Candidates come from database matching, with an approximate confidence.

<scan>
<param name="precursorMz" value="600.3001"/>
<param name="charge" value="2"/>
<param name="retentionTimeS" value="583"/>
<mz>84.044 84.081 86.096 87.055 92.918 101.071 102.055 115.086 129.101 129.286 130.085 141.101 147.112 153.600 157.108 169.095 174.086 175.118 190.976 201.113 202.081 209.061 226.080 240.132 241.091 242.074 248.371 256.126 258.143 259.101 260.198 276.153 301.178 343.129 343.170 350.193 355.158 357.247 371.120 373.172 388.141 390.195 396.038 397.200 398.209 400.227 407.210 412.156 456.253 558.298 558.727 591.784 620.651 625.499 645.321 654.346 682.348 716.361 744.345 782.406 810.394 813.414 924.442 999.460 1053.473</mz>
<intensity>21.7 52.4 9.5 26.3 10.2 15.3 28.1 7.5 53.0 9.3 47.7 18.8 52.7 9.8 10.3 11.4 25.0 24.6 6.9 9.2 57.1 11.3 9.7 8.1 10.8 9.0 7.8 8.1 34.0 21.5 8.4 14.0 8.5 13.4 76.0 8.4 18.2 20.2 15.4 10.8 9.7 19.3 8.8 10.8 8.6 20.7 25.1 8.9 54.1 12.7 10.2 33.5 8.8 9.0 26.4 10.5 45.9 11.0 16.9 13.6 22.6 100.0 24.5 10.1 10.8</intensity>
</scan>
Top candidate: RADLPEQNEK (0.99)
Molecular formula: C49H82N16O19; Theoretical neutral mass: 1198.5942 Da; Precursor mass error: -7.1 ppm; Explained intensity: 48%; Bonds covered: 6 of 9; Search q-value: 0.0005; Species: Nitrospira moscoviensis; Order not fixed by the main ion series: R1-D3, P5-E6
Peak identities:
84.044 E-18 immonium
84.081 K-17 immonium
86.096 L/I immonium
87.055 N immonium
101.071 Q immonium
102.055 E immonium
129.101 y1-18
130.085 y1-17
147.112 y1
258.143 y2-18
276.153 y2
343.170 b3
355.158 internal PEQ
373.172 y3-17
390.195 y3
456.253 b4
591.784 p-17(2+)
682.348 b6
744.345 y6
924.442 b8

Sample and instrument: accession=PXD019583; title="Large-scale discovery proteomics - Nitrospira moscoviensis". Sampled organism(s): Nitrospira moscoviensis. Recorded for this sample: run type: fraction series; strain: M-1; genome: NZ_CP011801.1; material: cells; medium: NOB mineral salts medium with nitrite; setting: membrane bioreactor, steady state; extract: soluble protein fraction, high pH reversed-phase fractionated; fraction: high pH fraction 1. Proteins were digested with trypsin. The instrument was Q Exactive.